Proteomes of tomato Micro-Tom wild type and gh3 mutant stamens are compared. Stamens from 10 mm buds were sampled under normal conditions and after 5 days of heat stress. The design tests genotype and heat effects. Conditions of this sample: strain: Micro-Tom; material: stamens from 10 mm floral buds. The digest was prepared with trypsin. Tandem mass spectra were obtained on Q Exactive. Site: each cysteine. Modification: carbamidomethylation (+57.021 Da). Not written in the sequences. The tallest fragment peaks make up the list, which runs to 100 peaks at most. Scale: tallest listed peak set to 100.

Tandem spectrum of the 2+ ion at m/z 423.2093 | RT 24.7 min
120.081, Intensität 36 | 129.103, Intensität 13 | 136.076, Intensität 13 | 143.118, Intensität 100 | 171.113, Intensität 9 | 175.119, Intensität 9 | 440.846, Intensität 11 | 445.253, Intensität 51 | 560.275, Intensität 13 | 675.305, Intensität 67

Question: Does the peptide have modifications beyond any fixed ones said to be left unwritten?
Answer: Negative.

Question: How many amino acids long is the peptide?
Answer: Number of residues: 8.

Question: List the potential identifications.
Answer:
1) GIDDVNGR (confidence 99%)

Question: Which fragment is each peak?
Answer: 175.119 -> y1 +R; 445.253 -> y4 +VNG; 560.275 -> y5 +D; 675.305 -> y6 +D; 171.113 -> b2 +GI; 143.118 -> a2

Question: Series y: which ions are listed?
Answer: y1, y4, y5 and y6.